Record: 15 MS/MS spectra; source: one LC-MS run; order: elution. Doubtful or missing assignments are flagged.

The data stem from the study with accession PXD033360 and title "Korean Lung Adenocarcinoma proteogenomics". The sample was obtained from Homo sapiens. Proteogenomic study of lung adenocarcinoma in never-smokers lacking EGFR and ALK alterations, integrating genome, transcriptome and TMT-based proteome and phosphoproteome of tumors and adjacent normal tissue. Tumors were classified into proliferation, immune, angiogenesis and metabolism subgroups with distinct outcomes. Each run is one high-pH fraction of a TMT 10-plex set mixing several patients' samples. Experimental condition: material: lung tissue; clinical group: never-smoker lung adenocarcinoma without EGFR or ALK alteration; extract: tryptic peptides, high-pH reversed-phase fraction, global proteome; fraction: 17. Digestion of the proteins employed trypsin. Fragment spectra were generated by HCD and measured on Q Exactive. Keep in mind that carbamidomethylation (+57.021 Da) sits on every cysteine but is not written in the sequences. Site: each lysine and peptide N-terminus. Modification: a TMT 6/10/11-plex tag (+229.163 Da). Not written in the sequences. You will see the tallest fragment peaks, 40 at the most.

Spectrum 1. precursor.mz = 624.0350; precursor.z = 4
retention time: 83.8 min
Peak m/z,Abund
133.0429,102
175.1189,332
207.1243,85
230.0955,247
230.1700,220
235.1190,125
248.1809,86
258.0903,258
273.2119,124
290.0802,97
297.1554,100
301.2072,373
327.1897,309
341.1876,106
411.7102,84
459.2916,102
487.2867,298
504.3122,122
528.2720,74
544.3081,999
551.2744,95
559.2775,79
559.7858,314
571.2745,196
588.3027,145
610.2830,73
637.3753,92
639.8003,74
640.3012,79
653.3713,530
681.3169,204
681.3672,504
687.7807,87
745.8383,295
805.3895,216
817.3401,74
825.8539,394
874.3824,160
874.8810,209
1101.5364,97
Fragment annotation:
* 544.3081 = b3
* 653.3713 = a4
* 681.3672 = b4
* 301.2072 = b1
* 175.1189 = y1
* 559.7858 = y9++
* 487.2867 = b2
* 258.0903 = int. PC
* 230.0955 = int. PC-CO
* 230.1700 = whole tag
* 805.3895 = y6-NH3
* 571.2745 = y4-NH3
* 588.3027 = y4
* 235.1190 = int. HP
* 273.2119 = a1
* 341.1876 = b4++
* 459.2916 = a2
* 133.0429 = C(cam) immonium
* 297.1554 = int. PAQ
* 290.0802 = int. CE
* 1101.5364 = y9-NH3
* 551.2744 = y9-NH3++
* 687.7807 = b9++
* 207.1243 = int. HP-CO
* 411.7102 = y6++
* 640.3012 = y10++ isotope
* 639.8003 = y10++
Proposed sequence: AWGHPCEM(+15.99)CPAQPHPCRR selected as M+1 (confidence 85%) or AWGHP(+15.99)CEMCPAQPHPCRR selected as M+1 (confidence 15%)
Positional isomers that this scan does not fully resolve.

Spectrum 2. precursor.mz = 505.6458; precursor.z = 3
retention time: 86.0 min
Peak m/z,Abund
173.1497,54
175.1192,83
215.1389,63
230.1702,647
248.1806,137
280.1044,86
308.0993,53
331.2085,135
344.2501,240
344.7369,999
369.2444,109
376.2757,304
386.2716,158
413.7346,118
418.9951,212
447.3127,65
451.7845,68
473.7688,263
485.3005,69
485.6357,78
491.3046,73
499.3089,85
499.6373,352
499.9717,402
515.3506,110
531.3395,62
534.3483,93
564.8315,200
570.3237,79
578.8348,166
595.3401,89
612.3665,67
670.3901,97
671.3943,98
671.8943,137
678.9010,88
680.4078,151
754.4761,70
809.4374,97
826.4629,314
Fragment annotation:
* 344.7369 = y4++
* 230.1702 = whole tag
* 499.9717 = precursor-NH3+++ isotope
* 499.6373 = precursor-NH3+++
* 826.4629 = b5
* 376.2757 = y1
* 564.8315 = y8++
* 386.2716 = b1
* 413.7346 = b5++
* 515.3506 = y2-NH3
* 809.4374 = b5-NH3
* 595.3401 = b3-NH3
* 499.3089 = precursor-H2O+++
* 451.7845 = y6++
* 612.3665 = b3
Proposed sequence: RPEVDGVRK selected as M+1 (confidence 95%)

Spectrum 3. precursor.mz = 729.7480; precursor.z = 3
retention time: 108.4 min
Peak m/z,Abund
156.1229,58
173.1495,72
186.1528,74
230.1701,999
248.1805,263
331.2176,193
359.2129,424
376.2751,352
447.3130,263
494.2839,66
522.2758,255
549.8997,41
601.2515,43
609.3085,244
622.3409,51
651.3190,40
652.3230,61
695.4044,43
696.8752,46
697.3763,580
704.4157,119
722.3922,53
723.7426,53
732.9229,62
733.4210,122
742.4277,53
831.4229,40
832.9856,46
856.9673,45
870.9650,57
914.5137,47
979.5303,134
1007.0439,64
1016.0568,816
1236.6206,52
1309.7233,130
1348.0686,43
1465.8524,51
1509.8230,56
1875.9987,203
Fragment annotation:
* 230.1701 = whole tag
* 359.2129 = b1
* 376.2751 = y1
* 447.3130 = y2
* 522.2758 = b2
* 609.3085 = b3
* 331.2176 = a1
* 733.4210 = y10++ isotope
* 704.4157 = y4
* 494.2839 = a2
* 732.9229 = y10++
* 723.7426 = precursor-NH3+++
* 722.3922 = b4
* 914.5137 = y13++
* 832.9856 = y12++
* 695.4044 = y9-H2O++
Proposed sequence: EYSIGTGSTKQEAK selected as M+1 (confidence 99%)

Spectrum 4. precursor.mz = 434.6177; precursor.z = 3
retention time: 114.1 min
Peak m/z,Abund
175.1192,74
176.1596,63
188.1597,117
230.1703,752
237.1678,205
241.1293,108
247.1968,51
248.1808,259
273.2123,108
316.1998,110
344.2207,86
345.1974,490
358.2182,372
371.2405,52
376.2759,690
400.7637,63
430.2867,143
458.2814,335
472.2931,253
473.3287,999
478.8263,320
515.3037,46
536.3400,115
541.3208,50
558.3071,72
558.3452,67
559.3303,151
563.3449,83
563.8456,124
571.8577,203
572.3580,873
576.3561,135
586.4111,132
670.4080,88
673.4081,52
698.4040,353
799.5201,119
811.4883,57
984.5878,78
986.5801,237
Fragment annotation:
* 473.3287 = y2
* 230.1703 = whole tag
* 376.2759 = y1
* 345.1974 = b1
* 358.2182 = b4++
* 698.4040 = b4-NH3
* 458.2814 = b2
* 478.8263 = y6++
* 237.1678 = y2++
* 559.3303 = b3
* 430.2867 = a2
* 586.4111 = y3
* 811.4883 = b5-NH3
* 371.2405 = int. ITR
* 541.3208 = b3-H2O
Proposed sequence: DITRLPK selected as M+1 (confidence 99%)

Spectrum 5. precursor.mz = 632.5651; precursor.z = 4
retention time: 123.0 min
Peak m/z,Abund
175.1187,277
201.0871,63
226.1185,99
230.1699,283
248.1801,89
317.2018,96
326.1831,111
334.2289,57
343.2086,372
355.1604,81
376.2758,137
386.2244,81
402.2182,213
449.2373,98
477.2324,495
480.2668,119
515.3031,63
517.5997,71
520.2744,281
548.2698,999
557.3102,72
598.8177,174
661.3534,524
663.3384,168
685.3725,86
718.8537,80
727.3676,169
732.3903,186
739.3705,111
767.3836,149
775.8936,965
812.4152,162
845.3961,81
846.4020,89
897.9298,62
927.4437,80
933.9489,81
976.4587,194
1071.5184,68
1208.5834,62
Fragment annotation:
* 548.2698 = b3
* 775.8936 = y13++
* 661.3534 = b4
* 477.2324 = b2
* 343.2086 = y3
* 230.1699 = whole tag
* 520.2744 = a3
* 175.1187 = y1
* 976.4587 = b7
* 732.3903 = b5
* 598.8177 = y10++
* 727.3676 = y12++
* 663.3384 = y11++
* 812.4152 = y7
* 767.3836 = y13-NH3++
* 480.2668 = y4
* 326.1831 = y3-NH3
* 739.3705 = int. PQELRD
* 226.1185 = int. PQ
* 449.2373 = a2
* 317.2018 = b1
* 355.1604 = int. PQE
* 927.4437 = y8
* 718.8537 = y12-NH3++
* 517.5997 = y13+++
* 201.0871 = int. AE
* 897.9298 = y15++
Proposed sequence: SCALAEDPQELRDGFQHPAR selected as M+1 (confidence 99%)

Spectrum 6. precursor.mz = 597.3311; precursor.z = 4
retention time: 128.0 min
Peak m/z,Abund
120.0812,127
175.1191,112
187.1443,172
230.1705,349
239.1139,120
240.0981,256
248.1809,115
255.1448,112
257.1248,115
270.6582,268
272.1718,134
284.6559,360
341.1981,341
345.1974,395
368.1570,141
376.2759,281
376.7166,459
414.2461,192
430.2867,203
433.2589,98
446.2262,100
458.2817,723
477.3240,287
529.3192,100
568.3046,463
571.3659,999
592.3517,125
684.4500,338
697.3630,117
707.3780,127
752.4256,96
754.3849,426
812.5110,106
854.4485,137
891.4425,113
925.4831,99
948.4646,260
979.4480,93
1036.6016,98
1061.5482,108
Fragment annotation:
* 571.3659 = b3
* 458.2817 = b2
* 754.3849 = y8
* 345.1974 = b1
* 230.1705 = whole tag
* 684.4500 = b4
* 948.4646 = y10
* 430.2867 = a2
* 414.2461 = y4
* 272.1718 = y2
* 697.3630 = y7
* 257.1248 = int. QQ
* 891.4425 = y9
* 175.1191 = y1
* 255.1448 = y2-NH3
* 1061.5482 = y11
* 812.5110 = b5
* 446.2262 = y9++
Proposed sequence: DILLQQQQQLGHGGPEAAPR selected as M+1 (confidence 90%)

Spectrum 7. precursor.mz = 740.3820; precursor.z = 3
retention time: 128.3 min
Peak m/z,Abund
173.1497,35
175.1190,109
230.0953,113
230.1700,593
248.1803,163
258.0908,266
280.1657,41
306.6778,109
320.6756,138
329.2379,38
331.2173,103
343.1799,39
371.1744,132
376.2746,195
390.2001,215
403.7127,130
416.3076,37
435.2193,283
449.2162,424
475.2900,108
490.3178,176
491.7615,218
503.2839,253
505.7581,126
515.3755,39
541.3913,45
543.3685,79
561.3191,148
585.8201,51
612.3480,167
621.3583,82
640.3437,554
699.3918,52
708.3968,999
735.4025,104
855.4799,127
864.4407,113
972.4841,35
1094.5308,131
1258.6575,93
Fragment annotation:
* 230.1700 = whole tag
* 640.3437 = b3
* 449.2162 = b5++
* 258.0908 = int. PC
* 503.2839 = b2
* 390.2001 = b1
* 376.2746 = y1
* 490.3178 = y2
* 612.3480 = a3
* 320.6756 = b3++
* 371.1744 = int. PCI
* 1094.5308 = y7
* 505.7581 = b6++
* 864.4407 = y5
* 230.0953 = int. PC-CO
* 475.2900 = a2
* 735.4025 = y4
* 621.3583 = y3
Proposed sequence: CIHPCIITEENMNK selected as M+2 (confidence 99%)

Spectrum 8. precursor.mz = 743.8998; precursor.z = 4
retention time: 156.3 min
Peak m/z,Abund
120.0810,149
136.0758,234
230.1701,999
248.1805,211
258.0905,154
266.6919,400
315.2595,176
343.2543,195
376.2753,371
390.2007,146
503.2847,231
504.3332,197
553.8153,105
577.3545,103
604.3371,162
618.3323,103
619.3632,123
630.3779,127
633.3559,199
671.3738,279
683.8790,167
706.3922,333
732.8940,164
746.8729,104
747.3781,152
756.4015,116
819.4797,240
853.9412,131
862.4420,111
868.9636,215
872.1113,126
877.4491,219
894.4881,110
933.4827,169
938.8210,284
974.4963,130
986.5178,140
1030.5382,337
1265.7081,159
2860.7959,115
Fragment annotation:
* 230.1701 = whole tag
* 266.6919 = y2++
* 376.2753 = y1
* 706.3922 = b4
* 819.4797 = b5
* 136.0758 = Y immonium
* 868.9636 = y13++
* 633.3559 = y9++
* 343.2543 = b1
* 315.2595 = a1
* 933.4827 = y14++
* 683.8790 = y10++
* 1265.7081 = y9
* 258.0905 = int. PC
* 747.3781 = b10++ isotope
* 120.0810 = F immonium
* 390.2007 = int. FEL
* 853.9412 = b12++
* 974.4963 = b15++
* 630.3779 = y3-NH3
* 894.4881 = y5-NH3
* 553.8153 = b7++
* 746.8729 = b10++
* 577.3545 = b3
* 618.3323 = b8++
Proposed sequence: ISFELMREPCITPSGITYDRK selected as M+1 (confidence 99%)

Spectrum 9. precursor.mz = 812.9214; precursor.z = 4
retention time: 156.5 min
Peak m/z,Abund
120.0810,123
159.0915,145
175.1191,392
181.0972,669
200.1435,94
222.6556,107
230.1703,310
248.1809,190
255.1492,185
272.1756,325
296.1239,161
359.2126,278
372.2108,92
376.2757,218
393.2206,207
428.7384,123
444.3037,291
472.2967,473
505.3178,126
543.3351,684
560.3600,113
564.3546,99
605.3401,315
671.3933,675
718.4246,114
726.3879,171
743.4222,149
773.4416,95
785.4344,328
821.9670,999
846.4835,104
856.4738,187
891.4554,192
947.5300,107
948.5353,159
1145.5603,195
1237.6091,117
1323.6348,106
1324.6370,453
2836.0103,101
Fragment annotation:
* 821.9670 = y14++
* 543.3351 = b3
* 671.3933 = b4
* 472.2967 = b2
* 175.1191 = y1
* 785.4344 = b5
* 230.1703 = whole tag
* 444.3037 = y3
* 359.2126 = b1
* 1145.5603 = b9
* 856.4738 = b6
* 726.3879 = y6-NH3
* 743.4222 = y6
* 120.0810 = F immonium
* 222.6556 = y3++
* 773.4416 = y13++
* 372.2108 = y6++
Proposed sequence: ELAQNASSDTPM(+15.99)DPVTFIQTLPSDLRR selected as M+1 (confidence 75%) or ELAQNASSDTP(+15.99)MDPVTFIQTLPSDLRR selected as M+1 (confidence 10%)
Positional isomers that this scan does not fully resolve.

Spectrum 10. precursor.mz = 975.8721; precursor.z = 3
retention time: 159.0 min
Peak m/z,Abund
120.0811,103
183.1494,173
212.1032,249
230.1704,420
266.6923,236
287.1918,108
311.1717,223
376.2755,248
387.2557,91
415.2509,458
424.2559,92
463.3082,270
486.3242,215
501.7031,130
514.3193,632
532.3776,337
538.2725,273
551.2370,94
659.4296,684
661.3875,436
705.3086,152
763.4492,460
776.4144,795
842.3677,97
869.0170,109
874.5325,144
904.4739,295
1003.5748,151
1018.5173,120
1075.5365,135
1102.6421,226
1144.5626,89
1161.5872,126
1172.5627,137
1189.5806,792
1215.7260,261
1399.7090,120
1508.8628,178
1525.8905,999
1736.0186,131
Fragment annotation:
* 1525.8905 = y11
* 776.4144 = b5
* 1189.5806 = b9
* 514.3193 = b3
* 763.4492 = y11++
* 415.2509 = b2
* 661.3875 = b4
* 230.1704 = whole tag
* 532.3776 = y2
* 904.4739 = b6
* 1215.7260 = y8
* 212.1032 = int. NP
* 376.2755 = y1
* 266.6923 = y2++
* 1102.6421 = y7
* 311.1717 = int. PNV
* 486.3242 = a3
* 1508.8628 = y11-NH3
* 1003.5748 = y6
* 874.5325 = y5
* 1172.5627 = b9-NH3
* 1075.5365 = b8
* 1736.0186 = y13
* 1161.5872 = a9
* 1018.5173 = b7
* 1399.7090 = b11
* 287.1918 = b1
* 120.0811 = F immonium
* 424.2559 = int. LPNV
* 387.2557 = a2
Proposed sequence: GQVFDQNGNPLPNVIVEVQDRK selected as M+1 (confidence 99%)

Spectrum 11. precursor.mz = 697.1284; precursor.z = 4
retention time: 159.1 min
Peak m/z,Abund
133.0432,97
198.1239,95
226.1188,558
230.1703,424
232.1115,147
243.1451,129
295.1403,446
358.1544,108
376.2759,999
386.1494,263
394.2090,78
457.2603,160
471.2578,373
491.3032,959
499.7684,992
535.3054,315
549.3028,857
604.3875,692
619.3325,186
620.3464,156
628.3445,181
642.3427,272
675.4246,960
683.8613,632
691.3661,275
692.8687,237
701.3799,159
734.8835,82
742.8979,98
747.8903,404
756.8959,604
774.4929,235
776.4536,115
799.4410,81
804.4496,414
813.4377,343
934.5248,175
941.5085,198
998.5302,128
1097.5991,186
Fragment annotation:
* 376.2759 = y1
* 499.7684 = b7++
* 675.4246 = y4
* 491.3032 = y2
* 549.3028 = b8++
* 604.3875 = y3
* 683.8613 = b10-H2O++
* 756.8959 = b11++
* 226.1188 = int. PQ
* 230.1703 = whole tag
* 804.4496 = b5
* 747.8903 = b11-H2O++
* 471.2578 = b6++
* 813.4377 = b12++
* 691.3661 = b4
* 642.3427 = b9++
* 386.1494 = int. PQC
* 692.8687 = b10++
* 774.4929 = y5
* 941.5085 = b6
* 1097.5991 = b8
* 628.3445 = y9-NH3++
* 934.5248 = y6
* 998.5302 = b7
* 776.4536 = a5
* 742.8979 = y11-NH3++
* 133.0432 = C(cam) immonium
* 198.1239 = int. PQ-CO
Proposed sequence: SITCIHGVWTQLPQCVAIDK selected as M+1 (confidence 98%)

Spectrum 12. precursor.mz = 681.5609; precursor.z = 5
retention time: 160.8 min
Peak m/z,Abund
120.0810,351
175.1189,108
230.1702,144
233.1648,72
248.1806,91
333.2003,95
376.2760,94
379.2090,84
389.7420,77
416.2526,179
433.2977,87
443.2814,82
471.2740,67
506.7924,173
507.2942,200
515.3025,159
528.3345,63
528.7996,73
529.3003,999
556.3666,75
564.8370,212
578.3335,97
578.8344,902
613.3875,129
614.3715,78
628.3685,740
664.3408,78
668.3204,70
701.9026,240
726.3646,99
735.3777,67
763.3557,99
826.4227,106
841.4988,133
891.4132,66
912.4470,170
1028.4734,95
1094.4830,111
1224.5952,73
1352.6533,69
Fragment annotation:
* 529.3003 = b5++
* 578.8344 = b6++
* 628.3685 = b7++
* 120.0810 = F immonium
* 701.9026 = b8++
* 416.2526 = b3++
* 230.1702 = whole tag
* 175.1189 = y1
* 763.3557 = y5
* 1028.4734 = y7
* 1224.5952 = y9-CH4SO
* 1352.6533 = y10-CH4SO
* 891.4132 = y6
Proposed sequence: DKEPEVVFIGDSLVQLM(+15.99)HQCEIWR selected as M+1 (confidence 90%)

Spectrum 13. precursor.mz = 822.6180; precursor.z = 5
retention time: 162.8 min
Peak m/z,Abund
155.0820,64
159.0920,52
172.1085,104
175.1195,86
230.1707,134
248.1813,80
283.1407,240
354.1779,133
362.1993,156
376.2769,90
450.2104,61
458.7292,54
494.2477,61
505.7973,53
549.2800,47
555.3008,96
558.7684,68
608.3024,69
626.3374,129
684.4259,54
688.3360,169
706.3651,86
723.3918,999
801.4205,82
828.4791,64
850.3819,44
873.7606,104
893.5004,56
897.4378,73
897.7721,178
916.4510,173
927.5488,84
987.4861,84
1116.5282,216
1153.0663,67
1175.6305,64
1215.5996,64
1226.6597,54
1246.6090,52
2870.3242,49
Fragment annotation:
* 723.3918 = y7
* 283.1407 = int. QPG
* 1116.5282 = b8
* 897.7721 = b21+++ isotope
* 916.4510 = b6
* 688.3360 = b4
* 362.1993 = y7++
* 230.1707 = whole tag
* 354.1779 = int. PGQA
* 626.3374 = y6
* 873.7606 = b20+++
* 555.3008 = y5
* 706.3651 = y7-NH3
* 175.1195 = y1
* 987.4861 = b7
* 801.4205 = b5
* 897.4378 = b21+++
* 1153.0663 = b18++
* 155.0820 = int. PG
* 1175.6305 = y12
* 1215.5996 = b9
* 450.2104 = int. PAGSH
* 893.5004 = y9
* 159.0920 = W immonium
* 549.2800 = int. PAGSHV
Proposed sequence: AEEELDAEVLEVFHPTHEWQALQPGQAVPAGSHVR selected as M+3 (confidence 85%) or other (confidence 15%)

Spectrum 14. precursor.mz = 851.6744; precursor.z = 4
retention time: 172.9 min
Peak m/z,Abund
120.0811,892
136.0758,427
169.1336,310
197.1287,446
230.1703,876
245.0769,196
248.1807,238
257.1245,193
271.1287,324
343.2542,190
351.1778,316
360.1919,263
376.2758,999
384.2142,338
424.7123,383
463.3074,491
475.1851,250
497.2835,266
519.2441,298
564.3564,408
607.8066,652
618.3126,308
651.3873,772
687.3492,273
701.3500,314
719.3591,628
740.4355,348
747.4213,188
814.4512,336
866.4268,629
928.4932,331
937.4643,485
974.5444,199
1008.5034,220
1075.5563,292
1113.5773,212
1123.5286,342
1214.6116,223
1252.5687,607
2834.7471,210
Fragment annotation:
* 376.2758 = y1
* 120.0811 = F immonium
* 230.1703 = whole tag
* 651.3873 = y4
* 866.4268 = b5
* 719.3591 = b4
* 1252.5687 = b9
* 463.3074 = y2
* 937.4643 = b6
* 197.1287 = int. PV
* 136.0758 = Y immonium
* 564.3564 = y3
* 1123.5286 = b8
* 814.4512 = y5
* 928.4932 = y6
* 701.3500 = b4-H2O
* 169.1336 = int. PV-CO
* 618.3126 = b3
* 519.2441 = b2
* 1075.5563 = y7
* 360.1919 = int. PVY
* 1008.5034 = b7
* 245.0769 = int. DE
* 257.1245 = int. QQ
Proposed sequence: ECVTFAADEPVYIAGQQAFFNYSTSK selected as M+2 (confidence 95%)

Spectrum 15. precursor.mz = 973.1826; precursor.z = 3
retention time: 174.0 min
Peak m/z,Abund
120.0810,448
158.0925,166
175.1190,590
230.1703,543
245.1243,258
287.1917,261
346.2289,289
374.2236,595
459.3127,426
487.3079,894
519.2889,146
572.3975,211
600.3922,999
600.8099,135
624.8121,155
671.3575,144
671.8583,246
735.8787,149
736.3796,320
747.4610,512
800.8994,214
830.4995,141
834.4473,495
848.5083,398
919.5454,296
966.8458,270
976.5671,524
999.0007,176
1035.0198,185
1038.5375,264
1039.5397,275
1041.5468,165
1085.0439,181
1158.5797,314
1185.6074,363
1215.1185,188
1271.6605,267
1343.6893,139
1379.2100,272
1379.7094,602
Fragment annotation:
* 600.3922 = b4
* 487.3079 = b3
* 374.2236 = b2
* 175.1190 = y1
* 230.1703 = whole tag
* 976.5671 = b8
* 747.4610 = b5
* 834.4473 = y8
* 120.0810 = F immonium
* 459.3127 = a3
* 848.5083 = b6
* 1185.6074 = y11
* 736.3796 = y13++ isotope
* 919.5454 = b7
* 346.2289 = a2
* 1039.5397 = y10 isotope
* 1038.5375 = y10
* 287.1917 = b1
* 245.1243 = y2-NH3
* 671.8583 = y12++ isotope
* 572.3975 = a4
* 158.0925 = y1-NH3
* 735.8787 = y13++
* 519.2889 = y5
* 671.3575 = y12++
* 830.4995 = b6-H2O
Proposed sequence: GSLLFTAGPLEEERFGFPAFSGISR selected as M+3 (confidence 99%)